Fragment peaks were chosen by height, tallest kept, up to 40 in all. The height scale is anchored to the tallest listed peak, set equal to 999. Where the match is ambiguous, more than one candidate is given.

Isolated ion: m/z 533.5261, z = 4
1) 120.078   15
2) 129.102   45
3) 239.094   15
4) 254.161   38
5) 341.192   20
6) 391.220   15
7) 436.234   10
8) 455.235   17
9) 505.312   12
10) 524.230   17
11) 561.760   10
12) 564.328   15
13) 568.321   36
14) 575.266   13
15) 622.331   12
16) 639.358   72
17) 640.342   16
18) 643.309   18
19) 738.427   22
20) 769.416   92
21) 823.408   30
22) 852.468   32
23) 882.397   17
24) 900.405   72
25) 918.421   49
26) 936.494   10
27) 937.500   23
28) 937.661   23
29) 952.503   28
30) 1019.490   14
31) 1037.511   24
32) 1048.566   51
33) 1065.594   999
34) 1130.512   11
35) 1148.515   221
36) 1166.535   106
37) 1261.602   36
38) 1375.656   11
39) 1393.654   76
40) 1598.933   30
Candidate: RPHHDSSTFTLNVALNHKG - near certain, 99%
Mods: none
Formula: C92H143N31O28
Calculated monoisotopic mass: 2130.0719 Da
Error: +1.6 ppm
Share of listed intensity explained: 37%
Backbone bonds with an ion: 11 of 18
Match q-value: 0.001
Interpreted peaks: 120.078 = F immonium, 254.161 = b2, 341.192 = y3, 391.220 = b3, 436.234 = internal ALNH, 455.235 = y4, 568.321 = y5, 622.331 = y6-17, 639.358 = y6, 643.309 = b5, 738.427 = y7, 852.468 = y8, 900.405 = b8-18, 918.421 = b8, 1148.515 = b10-18, 1166.535 = b10, 1261.602 = b11-18, 1375.656 = b12-18, 1393.654 = b12

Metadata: Organism: Homo sapiens. Sample details: strain: C1R.B*07:02; material: B-lymphoblastoid cells; genotype: transfected with HLA-B*07:02; treatment: uninfected; extract: HLA class I peptides immunopurified with W6/32 antibody; fraction: pool 7. The spectra come from peptides that were not subjected to protease digestion. Instrument used: Q Exactive.